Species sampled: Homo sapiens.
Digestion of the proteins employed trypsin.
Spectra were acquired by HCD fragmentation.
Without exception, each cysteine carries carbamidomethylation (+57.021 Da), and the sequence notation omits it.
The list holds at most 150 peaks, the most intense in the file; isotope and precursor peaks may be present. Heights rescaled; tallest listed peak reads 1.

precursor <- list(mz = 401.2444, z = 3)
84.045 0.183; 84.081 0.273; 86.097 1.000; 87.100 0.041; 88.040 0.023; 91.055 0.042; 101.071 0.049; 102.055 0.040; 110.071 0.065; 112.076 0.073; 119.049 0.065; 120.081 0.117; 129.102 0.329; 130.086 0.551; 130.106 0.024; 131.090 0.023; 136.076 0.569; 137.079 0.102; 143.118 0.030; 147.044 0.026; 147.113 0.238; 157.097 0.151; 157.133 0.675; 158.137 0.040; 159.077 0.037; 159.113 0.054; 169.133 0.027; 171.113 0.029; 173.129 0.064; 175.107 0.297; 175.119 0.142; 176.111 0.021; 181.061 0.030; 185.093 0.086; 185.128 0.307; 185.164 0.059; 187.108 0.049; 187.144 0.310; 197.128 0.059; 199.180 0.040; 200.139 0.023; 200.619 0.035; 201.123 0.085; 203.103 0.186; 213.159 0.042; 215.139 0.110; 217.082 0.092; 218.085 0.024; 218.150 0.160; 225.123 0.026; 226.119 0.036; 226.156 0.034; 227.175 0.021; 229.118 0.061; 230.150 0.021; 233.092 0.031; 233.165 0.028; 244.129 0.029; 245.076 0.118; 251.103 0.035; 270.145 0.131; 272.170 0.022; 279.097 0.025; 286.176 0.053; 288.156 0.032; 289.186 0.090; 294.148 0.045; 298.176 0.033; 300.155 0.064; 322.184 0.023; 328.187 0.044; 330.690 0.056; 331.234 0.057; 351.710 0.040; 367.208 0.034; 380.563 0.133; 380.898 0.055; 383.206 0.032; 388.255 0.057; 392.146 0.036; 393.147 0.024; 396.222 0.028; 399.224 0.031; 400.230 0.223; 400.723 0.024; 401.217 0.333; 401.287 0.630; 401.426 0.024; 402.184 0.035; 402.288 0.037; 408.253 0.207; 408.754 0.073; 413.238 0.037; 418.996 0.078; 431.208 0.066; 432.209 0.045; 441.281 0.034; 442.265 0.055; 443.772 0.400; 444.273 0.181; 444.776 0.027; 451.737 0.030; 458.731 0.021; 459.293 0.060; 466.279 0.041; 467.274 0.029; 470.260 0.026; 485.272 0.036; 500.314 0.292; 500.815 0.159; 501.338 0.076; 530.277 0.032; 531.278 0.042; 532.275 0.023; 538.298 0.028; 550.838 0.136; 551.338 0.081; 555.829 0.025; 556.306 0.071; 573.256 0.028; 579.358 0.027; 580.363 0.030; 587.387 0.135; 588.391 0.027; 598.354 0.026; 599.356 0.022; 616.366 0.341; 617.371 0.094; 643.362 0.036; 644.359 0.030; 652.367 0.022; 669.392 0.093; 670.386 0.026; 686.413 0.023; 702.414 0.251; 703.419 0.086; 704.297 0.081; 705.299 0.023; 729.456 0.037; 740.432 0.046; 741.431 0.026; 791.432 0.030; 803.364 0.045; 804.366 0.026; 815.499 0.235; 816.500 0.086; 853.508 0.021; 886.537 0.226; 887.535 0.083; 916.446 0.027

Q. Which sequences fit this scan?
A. TTLALDKQLAK
Confidence: high
Lower-ranked matches: none found

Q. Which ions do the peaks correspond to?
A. 147.113 y1; 218.150 y2; 331.234 y3; 459.293 y4; 230.150 y4++; 587.387 y5; 702.414 y6; 351.710 y6++; 815.499 y7; 408.253 y7++; 886.537 y8; 443.772 y8++; 550.838 y10++; 203.103 b2; 129.102 y1-H2O; 130.086 y1-NH3; 200.139 y2-H2O; 201.123 y2-NH3; 441.281 y4-H2O; 442.265 y4-NH3; 185.093 b2-H2O; 298.176 b3-H2O; 175.107 a2; 157.133 int LA-CO; 185.128 int LA; 187.144 int TL-CO; 197.128 int TL-H2O; 215.139 int TL; 229.118 int LD; 244.129 int DK; 286.176 int TLA; 300.155 int ALD; 413.238 int LALD; 485.272 int LDKQ; 84.045 imm. Q-NH3; 84.081 imm. K-NH3; 86.097 imm. L/I; 88.040 imm. D; 101.071 imm. Q; 87.100 imm. L/I 13C; 130.106 y1-H2O 13C; 131.090 y1-NH3 13C; 158.137 int LA-CO 13C; 176.111 a2 13C; 408.754 y7++ 13C; 444.273 y8++ 13C; 444.776 y8++ 13C2; 551.338 y10++ 13C; 588.391 y5 13C; 703.419 y6 13C; 816.500 y7 13C; 887.535 y8 13C

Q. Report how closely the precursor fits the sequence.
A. Theoretical m/z = 401.2432, thus error = +3.0 ppm.

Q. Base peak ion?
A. Peak m/z 86.097 -> imm. L/I: the immonium ion of leucine or isoleucine.

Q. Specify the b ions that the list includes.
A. b2.

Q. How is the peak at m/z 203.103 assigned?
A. That peak, m/z 203.103, is b2: the first 2 residues (TT), charge 1+.